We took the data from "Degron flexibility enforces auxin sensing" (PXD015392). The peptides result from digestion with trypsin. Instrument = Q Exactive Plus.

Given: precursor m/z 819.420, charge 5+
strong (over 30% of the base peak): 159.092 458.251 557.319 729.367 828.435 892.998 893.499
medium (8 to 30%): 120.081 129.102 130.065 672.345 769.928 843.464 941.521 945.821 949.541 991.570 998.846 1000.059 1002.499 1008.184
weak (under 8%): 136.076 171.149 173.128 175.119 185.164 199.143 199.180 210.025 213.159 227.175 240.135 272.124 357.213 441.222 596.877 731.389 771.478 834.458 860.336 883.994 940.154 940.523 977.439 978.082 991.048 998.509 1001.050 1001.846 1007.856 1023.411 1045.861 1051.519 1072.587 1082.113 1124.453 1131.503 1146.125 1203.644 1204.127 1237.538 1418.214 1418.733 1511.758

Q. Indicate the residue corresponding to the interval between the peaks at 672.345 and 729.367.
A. It works out to 57.022, which fits glycine (G) (residue mass 57.021).

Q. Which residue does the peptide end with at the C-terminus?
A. R, that is, arginine.

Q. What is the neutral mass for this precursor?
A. From (m/z − 1.00728) × 5 we get 4092.064 Da.

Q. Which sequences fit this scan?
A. EKVKPLRLLDGSSDFVLTYEDKEGDWMLVGDVPWR [very high]

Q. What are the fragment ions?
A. 175.119 (y1); 458.251 (y3); 557.319 (y4); 672.345 (y5); 729.367 (y6); 828.435 (y7); 941.521 (y8); 357.213 (b3); 596.877 (b10^2+); 769.928 (b14^2+); 843.464 (b15^2+); 892.998 (b16^2+); 949.541 (b17^2+); 1000.059 (b18^2+); 1146.125 (b20^2+); 1203.644 (b21^2+); 1418.214 (b25^2+); 945.821 (b25^3+); 1007.856 (b26^3+); 1051.519 (b27^3+); 441.222 (y3-NH3); 240.135 (b2-H2O); 834.458 (b15-H2O^2+); 883.994 (b16-H2O^2+); 940.523 (b17-H2O^2+); 991.048 (b18-H2O^2+); 1072.587 (b19-H2O^2+); 185.164 (internal VL-CO); 199.180 (internal LL-CO); 213.159 (internal VL); 227.175 (internal LL); 272.124 (internal VGD); 120.081 (immonium F); 136.076 (immonium Y); 159.092 (immonium W); 893.499 (b16^2+ iso1); 1008.184 (b26^3+ iso1)

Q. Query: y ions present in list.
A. y1, y3, y4, y5, y6, y7 and y8.